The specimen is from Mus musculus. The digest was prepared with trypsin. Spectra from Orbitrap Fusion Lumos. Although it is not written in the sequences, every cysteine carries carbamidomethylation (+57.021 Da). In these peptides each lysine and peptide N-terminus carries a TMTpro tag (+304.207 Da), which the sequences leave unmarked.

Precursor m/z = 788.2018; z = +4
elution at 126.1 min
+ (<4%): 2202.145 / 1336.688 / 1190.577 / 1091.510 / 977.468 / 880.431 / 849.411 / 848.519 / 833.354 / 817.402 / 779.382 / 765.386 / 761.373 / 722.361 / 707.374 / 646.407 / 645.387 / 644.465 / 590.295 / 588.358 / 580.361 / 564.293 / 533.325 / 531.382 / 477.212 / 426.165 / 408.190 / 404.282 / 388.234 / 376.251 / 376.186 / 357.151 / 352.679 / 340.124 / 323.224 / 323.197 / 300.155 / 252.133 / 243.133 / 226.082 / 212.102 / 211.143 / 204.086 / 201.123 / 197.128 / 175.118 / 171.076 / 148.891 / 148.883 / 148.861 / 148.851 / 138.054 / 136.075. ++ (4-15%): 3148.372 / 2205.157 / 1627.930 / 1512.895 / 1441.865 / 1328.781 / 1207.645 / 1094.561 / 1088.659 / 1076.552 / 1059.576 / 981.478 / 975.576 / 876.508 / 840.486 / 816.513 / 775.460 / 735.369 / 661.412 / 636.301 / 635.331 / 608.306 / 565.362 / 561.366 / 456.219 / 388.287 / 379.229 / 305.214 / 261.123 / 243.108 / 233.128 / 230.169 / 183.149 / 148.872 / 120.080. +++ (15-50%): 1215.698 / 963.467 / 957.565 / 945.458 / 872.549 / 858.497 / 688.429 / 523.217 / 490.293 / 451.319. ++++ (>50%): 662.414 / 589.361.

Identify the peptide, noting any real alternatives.
ANVVSTVLPYFDLVNQNVPIPNK
Conf.: very strong, 99%
Not ruled out: none in contention

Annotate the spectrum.
451.319 y1, 565.362 y2, 662.414 y3, 872.549 y5, 376.251 b1, 490.293 b2, 589.361 b3, 688.429 b4, 775.460 b5, 876.508 b6, 975.576 b7, 1088.659 b8, 645.387 y3-NH3, 323.197 y3-NH3++, 858.497 b6-H2O, 957.565 b7-H2O, 561.366 a3, 848.519 a6, 183.149 internal LP-CO, 197.128 internal VP, 201.123 internal TV, 211.143 internal LP, 212.102 internal PN, 233.128 internal PY-CO, 243.108 internal NQ, 261.123 internal PY, 357.151 internal NQN, 376.186 internal FDL, 408.190 internal PYF, 426.165 internal YFD, 456.219 internal VNQN, 523.217 internal PYFD, 636.301 internal PYFDL, 735.369 internal PYFDLV, 120.080 Imm-F, 136.075 Imm-Y, 305.214 whole tag

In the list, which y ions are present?
y1, y2, y3 and y5.

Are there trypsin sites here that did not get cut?
None were missed.

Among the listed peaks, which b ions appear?
b1, b2, b3, b4, b5, b6, b7 and b8.

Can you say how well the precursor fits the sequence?
A theoretical m/z of 788.2018 puts the error at 0.0 ppm.